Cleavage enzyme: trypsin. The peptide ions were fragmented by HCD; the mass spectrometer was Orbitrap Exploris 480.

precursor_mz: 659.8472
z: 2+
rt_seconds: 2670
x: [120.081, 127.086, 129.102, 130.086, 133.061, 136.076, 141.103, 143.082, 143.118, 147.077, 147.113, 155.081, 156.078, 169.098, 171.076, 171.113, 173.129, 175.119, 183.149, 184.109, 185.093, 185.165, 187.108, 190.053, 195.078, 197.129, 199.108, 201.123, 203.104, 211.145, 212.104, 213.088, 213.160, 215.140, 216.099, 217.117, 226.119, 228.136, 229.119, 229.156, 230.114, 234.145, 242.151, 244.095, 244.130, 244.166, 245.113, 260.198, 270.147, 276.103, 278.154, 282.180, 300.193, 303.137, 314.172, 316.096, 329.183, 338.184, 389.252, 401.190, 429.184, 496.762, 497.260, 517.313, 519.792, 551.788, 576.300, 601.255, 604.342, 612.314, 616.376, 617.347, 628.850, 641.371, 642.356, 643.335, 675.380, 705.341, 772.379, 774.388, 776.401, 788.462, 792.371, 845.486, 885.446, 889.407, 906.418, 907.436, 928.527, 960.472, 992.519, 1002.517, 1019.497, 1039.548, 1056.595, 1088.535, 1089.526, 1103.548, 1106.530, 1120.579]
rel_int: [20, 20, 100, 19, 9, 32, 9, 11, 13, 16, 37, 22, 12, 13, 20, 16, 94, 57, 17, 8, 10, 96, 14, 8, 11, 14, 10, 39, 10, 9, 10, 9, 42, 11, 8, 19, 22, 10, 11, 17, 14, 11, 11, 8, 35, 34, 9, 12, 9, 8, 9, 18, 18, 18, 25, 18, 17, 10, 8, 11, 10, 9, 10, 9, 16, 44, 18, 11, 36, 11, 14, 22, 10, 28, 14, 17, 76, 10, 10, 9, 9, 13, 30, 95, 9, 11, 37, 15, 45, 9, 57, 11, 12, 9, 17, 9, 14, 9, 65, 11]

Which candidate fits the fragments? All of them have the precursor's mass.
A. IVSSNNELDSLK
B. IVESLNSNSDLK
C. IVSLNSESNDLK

C, namely IVSLNSESNDLK.

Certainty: firm, 99%
What each peak is:
mz,ion
129.102,y1-18
130.086,y1-17
147.113,y1
185.165,a2
213.160,b2
260.198,y2
282.180,b3-18
300.193,b3
576.300,y5
705.341,y6
792.371,y7
906.418,y8
1019.497,y9
1088.535,y10-18
1106.530,y10